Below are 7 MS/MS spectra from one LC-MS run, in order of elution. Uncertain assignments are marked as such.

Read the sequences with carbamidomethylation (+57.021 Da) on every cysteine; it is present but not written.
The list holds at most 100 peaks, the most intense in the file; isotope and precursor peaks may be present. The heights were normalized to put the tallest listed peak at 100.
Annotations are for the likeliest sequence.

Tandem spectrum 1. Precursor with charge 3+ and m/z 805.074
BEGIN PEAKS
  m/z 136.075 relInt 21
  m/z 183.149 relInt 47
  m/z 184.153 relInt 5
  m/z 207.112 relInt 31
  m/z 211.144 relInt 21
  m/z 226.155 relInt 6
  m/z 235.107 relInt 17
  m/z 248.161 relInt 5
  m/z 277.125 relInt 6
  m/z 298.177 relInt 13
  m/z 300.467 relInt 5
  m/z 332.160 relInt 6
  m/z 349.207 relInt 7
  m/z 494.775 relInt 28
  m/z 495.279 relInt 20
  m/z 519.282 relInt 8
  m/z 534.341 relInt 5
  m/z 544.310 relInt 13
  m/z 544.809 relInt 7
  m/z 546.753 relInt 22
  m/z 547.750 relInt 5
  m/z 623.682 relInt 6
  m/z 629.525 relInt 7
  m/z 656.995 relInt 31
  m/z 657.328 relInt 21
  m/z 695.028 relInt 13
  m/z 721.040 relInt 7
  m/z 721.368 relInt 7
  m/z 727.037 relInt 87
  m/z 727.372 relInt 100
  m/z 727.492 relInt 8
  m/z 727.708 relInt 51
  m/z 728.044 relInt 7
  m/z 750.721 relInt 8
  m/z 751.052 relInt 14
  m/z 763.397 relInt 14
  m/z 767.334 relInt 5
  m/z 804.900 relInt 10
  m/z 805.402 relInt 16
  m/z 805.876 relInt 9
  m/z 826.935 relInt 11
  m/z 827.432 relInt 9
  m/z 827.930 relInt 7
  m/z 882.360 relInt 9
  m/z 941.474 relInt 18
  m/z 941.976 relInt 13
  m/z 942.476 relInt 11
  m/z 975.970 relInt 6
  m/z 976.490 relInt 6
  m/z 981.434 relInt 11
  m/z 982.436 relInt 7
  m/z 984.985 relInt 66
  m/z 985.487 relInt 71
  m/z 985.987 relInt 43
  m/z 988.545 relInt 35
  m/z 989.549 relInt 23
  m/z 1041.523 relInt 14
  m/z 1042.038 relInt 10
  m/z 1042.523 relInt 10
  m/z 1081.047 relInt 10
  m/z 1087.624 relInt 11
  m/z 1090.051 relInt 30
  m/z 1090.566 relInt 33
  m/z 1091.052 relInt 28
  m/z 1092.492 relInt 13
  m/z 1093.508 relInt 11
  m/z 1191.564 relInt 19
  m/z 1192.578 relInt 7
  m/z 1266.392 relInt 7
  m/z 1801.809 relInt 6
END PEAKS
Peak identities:
y(2) +TK	248.161
y(3) +T	349.207
y(7)	763.397
y(9) +PK	988.545
y(9) 2+	494.775
y(10) +V	1087.624
y(10) 2+	544.310
y(15) 2+	826.935
y(18) 2+ +GGD	941.474
y(19) 2+ +S	984.985
y(20) 2+ +I	1041.523
y(21) 2+ +P	1090.051
y(21) 3+	727.037
y(22) 3+ +A	750.721
b(2) +YA	235.107
b(3) +P	332.160
y(19)-H2O 2+	975.970
y(21)-H2O 2+	1081.047
a(2)	207.112
int. PI-CO	183.149
int. PI	211.144
int. PK	226.155
int. PIS	298.177
Imm-Y	136.075
int. PI-CO isotope	184.153
y(9) 2+ isotope	495.279
y(10) 2+ isotope	544.809
y(21) 3+ isotope	727.372
y(21) 3+ 2nd isotope	727.708
y(21) 3+ 3rd isotope	728.044
y(22) 3+ isotope	751.052
y(15) 2+ isotope	827.432
y(15) 2+ 2nd isotope	827.930
y(18) 2+ isotope	941.976
y(18) 2+ 2nd isotope	942.476
y(19) 2+ isotope	985.487
y(19) 2+ 2nd isotope	985.987
y(9) isotope	989.549
Match: YAPISGGDHAEIDVPKSQQATTK
Assignment confidence: 0.90
Chemical formula: C104H165N29O37 | Calculated mass: 2412.1921 Da | Backbone bonds with an ion: 11 of 22

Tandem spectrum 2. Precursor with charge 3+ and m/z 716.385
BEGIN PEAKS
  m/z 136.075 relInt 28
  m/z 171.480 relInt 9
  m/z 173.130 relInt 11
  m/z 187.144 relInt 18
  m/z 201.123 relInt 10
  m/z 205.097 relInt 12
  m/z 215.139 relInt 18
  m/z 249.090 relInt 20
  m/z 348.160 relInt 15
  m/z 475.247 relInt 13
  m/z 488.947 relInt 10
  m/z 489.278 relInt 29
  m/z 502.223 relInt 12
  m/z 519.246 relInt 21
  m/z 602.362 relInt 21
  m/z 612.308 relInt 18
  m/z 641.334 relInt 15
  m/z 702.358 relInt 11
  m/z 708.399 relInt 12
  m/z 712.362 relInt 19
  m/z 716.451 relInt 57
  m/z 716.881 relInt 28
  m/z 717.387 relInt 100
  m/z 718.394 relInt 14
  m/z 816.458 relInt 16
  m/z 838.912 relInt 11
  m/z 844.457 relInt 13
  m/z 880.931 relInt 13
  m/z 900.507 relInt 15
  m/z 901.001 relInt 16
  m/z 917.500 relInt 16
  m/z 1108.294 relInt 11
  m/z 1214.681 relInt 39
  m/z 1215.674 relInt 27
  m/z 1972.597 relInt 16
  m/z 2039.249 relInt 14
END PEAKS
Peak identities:
y(5)	489.278
y(6) +I	602.362
y(8) +VD	816.458
y(9) +T	917.500
y(12) +PTV	1214.681
b(2) +M(+15.99)T	249.090
b(3) +V	348.160
y(12) isotope	1215.674
Match: M(+15.99)TVLNTEKPTVTVDIGGTVR
Assignment confidence: 0.90
Chemical formula: C91H159N25O32S | Calculated mass: 2146.1304 Da | Backbone bonds with an ion: 7 of 19

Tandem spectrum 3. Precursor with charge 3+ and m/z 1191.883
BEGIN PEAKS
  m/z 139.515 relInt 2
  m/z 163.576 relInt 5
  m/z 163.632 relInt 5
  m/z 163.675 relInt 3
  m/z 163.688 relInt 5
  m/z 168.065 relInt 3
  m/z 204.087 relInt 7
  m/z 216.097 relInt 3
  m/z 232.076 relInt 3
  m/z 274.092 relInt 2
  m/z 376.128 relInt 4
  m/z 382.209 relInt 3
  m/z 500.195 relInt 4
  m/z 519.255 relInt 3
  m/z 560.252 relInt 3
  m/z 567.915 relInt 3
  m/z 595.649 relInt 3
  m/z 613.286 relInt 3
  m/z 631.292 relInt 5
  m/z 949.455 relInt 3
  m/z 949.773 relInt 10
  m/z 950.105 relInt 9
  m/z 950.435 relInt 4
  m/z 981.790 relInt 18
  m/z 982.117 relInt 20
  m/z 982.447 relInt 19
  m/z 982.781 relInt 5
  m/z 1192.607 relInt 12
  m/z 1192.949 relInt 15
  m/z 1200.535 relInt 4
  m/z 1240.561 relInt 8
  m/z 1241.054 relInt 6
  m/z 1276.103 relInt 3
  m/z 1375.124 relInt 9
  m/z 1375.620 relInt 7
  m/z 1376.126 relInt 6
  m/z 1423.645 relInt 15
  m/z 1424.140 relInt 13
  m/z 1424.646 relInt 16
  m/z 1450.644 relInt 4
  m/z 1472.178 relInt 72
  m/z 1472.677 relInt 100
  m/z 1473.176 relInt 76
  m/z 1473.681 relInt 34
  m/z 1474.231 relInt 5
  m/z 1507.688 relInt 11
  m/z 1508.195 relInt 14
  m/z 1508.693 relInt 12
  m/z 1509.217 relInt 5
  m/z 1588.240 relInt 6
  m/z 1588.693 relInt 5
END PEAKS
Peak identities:
y(21) 2+	1240.561
y(24) 2+ +PTA	1375.124
y(25) 2+ +P	1423.645
y(26) 2+ +P	1472.178
y(27) 2+ +A	1507.688
b(5)	560.252
b(6) +A	631.292
b(4)-H2O	382.209
b(6)-H2O	613.286
int. SQ	216.097
int. CA	232.076
int. SQC	376.128
y(21) 2+ isotope	1241.054
y(24) 2+ isotope	1375.620
y(24) 2+ 2nd isotope	1376.126
y(25) 2+ isotope	1424.140
y(25) 2+ 2nd isotope	1424.646
y(26) 2+ isotope	1472.677
y(26) 2+ 2nd isotope	1473.176
y(26) 2+ 3rd isotope	1473.681
y(27) 2+ isotope	1508.195
y(27) 2+ 2nd isotope	1508.693
Match: ALSQCAPPPTAPACTELVREPGCGCCLTCALR
Assignment confidence: 0.60
Alternative assignments: something unlisted 0.40

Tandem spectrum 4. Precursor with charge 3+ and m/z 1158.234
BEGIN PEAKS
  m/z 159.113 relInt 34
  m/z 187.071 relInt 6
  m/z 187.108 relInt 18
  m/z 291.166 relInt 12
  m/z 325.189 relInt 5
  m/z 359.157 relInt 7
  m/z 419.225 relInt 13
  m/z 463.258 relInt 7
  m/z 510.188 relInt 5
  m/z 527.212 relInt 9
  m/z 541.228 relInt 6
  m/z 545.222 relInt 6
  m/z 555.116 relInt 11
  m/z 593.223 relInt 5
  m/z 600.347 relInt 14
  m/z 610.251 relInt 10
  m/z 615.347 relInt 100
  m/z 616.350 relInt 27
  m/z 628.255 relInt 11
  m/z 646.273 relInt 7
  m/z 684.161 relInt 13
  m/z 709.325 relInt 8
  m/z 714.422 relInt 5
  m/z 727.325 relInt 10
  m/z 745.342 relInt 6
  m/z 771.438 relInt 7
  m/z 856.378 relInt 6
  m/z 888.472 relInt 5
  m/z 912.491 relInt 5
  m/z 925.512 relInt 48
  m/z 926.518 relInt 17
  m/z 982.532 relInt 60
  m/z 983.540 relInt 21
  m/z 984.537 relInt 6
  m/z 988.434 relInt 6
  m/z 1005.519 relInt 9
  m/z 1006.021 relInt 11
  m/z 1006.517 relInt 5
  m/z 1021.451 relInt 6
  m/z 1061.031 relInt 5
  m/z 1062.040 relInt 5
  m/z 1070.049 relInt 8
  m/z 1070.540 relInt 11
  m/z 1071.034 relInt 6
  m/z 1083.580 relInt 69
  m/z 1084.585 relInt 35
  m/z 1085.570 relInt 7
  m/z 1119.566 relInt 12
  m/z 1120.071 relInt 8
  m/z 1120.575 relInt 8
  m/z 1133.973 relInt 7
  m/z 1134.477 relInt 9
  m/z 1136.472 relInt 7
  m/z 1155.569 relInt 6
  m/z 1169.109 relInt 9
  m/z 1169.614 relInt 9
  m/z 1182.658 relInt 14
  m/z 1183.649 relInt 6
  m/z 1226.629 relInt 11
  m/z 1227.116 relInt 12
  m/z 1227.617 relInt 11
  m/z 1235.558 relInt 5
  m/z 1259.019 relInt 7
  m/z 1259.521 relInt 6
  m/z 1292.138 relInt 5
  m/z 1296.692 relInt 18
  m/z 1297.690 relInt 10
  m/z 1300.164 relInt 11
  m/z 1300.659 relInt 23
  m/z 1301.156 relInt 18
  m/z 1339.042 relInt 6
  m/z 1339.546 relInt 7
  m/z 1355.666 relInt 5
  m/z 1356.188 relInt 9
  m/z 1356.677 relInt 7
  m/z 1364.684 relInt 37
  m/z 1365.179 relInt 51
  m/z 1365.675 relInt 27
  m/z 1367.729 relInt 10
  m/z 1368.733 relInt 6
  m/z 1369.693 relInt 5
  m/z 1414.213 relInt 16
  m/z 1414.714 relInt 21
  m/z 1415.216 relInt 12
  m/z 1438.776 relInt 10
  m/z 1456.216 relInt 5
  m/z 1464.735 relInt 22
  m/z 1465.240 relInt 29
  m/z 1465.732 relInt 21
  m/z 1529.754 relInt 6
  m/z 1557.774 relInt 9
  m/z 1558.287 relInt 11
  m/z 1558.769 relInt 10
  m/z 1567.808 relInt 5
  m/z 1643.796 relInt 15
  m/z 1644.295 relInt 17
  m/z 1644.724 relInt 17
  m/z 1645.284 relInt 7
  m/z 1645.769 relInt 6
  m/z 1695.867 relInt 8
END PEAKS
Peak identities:
y(3) +GSK	291.166
y(4) +Q	419.225
y(6) +PV	615.347
y(7) +V	714.422
y(8) +G	771.438
y(10) +PG	925.512
y(10) 2+	463.258
y(11) +G	982.532
y(12) +T	1083.580
y(13) +V	1182.658
y(14) +N	1296.692
y(15) +A	1367.729
y(16) +A	1438.776
y(17) +E	1567.808
y(19) +GA	1695.867
y(20) 2+ +K	912.491
y(22) 2+ +GE	1005.519
y(23) 2+ +E	1070.049
y(24) 2+ +V	1119.566
y(25) 2+ +V	1169.109
y(26) 2+ +D	1226.629
y(27) 2+ +F	1300.164
y(28) 2+ +E	1364.684
y(29) 2+ +V	1414.213
y(30) 2+ +T	1464.735
y(32) 2+ +GE	1557.774
y(34) 2+ +GD	1643.796
b(2) +SV	187.108
b(4) +GD	359.157
b(6) +GE	545.222
b(7) +T	646.273
b(8) +V	745.342
b(10) +EF	1021.451
b(11) +D	1136.472
b(12) +V	1235.558
y(23)-H2O 2+	1061.031
y(28)-H2O 2+	1355.666
y(28)-NH3 2+	1356.188
y(30)-NH3 2+	1456.216
b(6)-H2O	527.212
b(7)-H2O	628.255
b(8)-H2O	727.325
b(9)-H2O	856.378
a(2)	159.113
int. GE	187.071
int. PVQ	325.189
y(6) isotope	616.350
y(10) isotope	926.518
y(11) isotope	983.540
y(11) 2nd isotope	984.537
y(22) 2+ isotope	1006.021
y(22) 2+ 2nd isotope	1006.517
y(12) isotope	1084.585
y(24) 2+ isotope	1120.071
y(24) 2+ 2nd isotope	1120.575
y(25) 2+ isotope	1169.614
y(14) isotope	1297.690
y(27) 2+ isotope	1300.659
y(27) 2+ 2nd isotope	1301.156
y(28) 2+ isotope	1365.179
y(28) 2+ 2nd isotope	1365.675
y(15) isotope	1368.733
y(29) 2+ isotope	1414.714
y(29) 2+ 2nd isotope	1415.216
y(30) 2+ isotope	1465.240
y(30) 2+ 2nd isotope	1465.732
y(32) 2+ isotope	1558.287
y(34) 2+ isotope	1644.295
Match: SVGDGETVEFDVVEGEKGAEAANVTGPGGVPVQGSK
Assignment confidence: 0.99
Chemical formula: C147H234N40O57 | Calculated mass: 3471.6642 Da | Backbone bonds with an ion: 26 of 35

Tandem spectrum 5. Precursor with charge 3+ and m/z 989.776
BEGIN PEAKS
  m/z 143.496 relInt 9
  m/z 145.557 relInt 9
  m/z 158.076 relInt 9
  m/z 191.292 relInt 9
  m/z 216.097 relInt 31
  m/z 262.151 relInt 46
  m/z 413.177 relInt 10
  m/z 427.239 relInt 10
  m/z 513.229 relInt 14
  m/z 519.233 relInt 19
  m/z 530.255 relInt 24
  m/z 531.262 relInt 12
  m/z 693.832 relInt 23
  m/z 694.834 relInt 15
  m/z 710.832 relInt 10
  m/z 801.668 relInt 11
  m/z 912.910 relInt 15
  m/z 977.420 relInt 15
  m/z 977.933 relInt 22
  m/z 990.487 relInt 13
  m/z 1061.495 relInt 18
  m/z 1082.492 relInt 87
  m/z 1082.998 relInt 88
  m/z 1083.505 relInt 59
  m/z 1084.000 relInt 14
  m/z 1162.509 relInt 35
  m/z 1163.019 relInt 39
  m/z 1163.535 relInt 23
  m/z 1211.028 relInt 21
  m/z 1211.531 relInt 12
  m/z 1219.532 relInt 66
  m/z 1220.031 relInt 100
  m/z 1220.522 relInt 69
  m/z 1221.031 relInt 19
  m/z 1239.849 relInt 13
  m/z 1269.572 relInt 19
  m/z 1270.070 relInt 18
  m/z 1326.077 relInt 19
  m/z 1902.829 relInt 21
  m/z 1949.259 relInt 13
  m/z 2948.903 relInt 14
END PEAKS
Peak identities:
y(2) +SR	262.151
y(9)	1061.495
y(12) 2+ +PLD	693.832
y(15) 2+ +CFM	912.910
y(16) 2+ +E	977.420
y(18) 2+ +PI	1082.492
y(19) 2+ +C	1162.509
y(20) 2+ +N	1219.532
y(22) 2+ +NV	1326.077
b(2) +TN	216.097
b(5) +TNV	530.255
b(4)-H2O	413.177
b(5)-NH3	513.229
b(5) isotope	531.262
y(18) 2+ isotope	1082.998
y(18) 2+ 2nd isotope	1083.505
y(18) 2+ 3rd isotope	1084.000
y(19) 2+ isotope	1163.019
y(20) 2+ isotope	1220.031
y(20) 2+ 2nd isotope	1220.522
y(20) 2+ 3rd isotope	1221.031
Match: TNTNVNCPIECFMPLDVQADRDDSR
Assignment confidence: 0.90
Chemical formula: C120H191N37O45S3 | Calculated mass: 2966.2957 Da | Backbone bonds with an ion: 10 of 24

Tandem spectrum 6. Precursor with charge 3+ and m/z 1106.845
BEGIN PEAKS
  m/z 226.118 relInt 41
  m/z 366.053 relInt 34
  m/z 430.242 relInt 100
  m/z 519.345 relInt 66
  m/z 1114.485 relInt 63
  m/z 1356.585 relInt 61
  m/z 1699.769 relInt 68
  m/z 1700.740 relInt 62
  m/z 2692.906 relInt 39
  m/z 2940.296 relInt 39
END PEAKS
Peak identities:
y(4)	430.242
y(9)	1114.485
y(11) +NQ	1356.585
y(14) +PFV	1699.769
b(2) +QP	226.118
Match: QPSSYPQQFPYPQAPFVNQYENYDPASR
Assignment confidence: 0.60
Alternative assignments: something unlisted 0.40

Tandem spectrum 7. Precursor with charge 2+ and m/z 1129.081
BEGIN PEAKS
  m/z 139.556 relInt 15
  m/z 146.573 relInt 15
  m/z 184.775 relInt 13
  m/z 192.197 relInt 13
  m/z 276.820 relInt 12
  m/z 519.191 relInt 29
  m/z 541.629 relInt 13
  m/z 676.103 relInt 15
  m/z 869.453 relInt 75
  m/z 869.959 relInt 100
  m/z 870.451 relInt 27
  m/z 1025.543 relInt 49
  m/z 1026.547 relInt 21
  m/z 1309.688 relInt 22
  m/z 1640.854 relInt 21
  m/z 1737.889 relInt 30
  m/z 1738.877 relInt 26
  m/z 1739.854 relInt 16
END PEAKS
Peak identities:
y(9)	1025.543
y(12) +ANV	1309.688
y(15) +PYA	1640.854
y(16) +P	1737.889
y(16) 2+	869.453
y(16) 2+ isotope	869.959
y(9) isotope	1026.547
y(16) isotope	1738.877
Match: LGWYPPYAANVPPEAYVPPR
Assignment confidence: 0.60
Alternative assignments: something unlisted 0.40

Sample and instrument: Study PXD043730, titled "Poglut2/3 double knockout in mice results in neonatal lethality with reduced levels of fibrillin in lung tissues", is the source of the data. The specimen is from Mus musculus. Conditioned serum-free medium (acetone precipitated) or decellularized ECM (urea scraped); reduced with TCEP, alkylated with iodoacetamide, trypsin digested, C18 ZipTip desalted; nanoLC C18 90 min gradient, Q Exactive Plus, positive mode, top-10 HCD DDA. The protein sample was treated with trypsin for digestion. Ions fragmented via HCD.